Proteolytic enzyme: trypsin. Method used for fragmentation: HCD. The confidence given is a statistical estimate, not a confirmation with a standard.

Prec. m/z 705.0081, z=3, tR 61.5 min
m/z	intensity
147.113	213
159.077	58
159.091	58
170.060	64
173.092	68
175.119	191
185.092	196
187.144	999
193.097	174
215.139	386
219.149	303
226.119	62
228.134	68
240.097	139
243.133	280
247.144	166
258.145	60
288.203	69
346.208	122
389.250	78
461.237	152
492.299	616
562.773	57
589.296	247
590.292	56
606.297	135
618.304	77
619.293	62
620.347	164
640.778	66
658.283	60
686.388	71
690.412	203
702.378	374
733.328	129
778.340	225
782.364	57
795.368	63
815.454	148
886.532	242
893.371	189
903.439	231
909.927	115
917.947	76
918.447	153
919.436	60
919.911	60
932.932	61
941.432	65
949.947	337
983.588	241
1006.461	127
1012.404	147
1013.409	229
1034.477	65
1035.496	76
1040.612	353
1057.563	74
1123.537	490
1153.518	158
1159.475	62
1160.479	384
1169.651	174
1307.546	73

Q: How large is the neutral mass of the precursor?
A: Subtract 1.00728 from the m/z and multiply the result by 3: 2112.002 Da.

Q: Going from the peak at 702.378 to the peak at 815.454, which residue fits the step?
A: Delta = 113.076; match: leucine or isoleucine (L/I) (residue mass 113.084).

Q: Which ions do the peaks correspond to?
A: {"147.113": "y1 +K", "346.208": "y3 +AQ", "461.237": "y4 +D", "589.296": "y5 +Q", "702.378": "y6 +I", "815.454": "y7 +L", "1057.563": "y9 +NQ", "949.947": "y15 2+", "215.139": "b2 +TL", "733.328": "b6", "919.911": "b15 2+", "258.145": "y2-NH3", "917.947": "y15-CH4SO 2+", "941.432": "y15-NH3 2+", "640.778": "b10-H2O 2+", "187.144": "a2", "159.091": "immonium W", "918.447": "y15-CH4SO 2+ iso1"}

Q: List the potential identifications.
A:
* TLM(+15.99)ENQHWNQLIQDAQK	99%

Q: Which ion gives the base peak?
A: Ion: a2. m/z: 187.144. Corresponds to the first 2 residues (TL), charge 1+, minus CO.

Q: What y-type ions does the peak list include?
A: y1, y3, y4, y5, y6, y7, y9 and y15.

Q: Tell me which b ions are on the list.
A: b2, b6 and b15.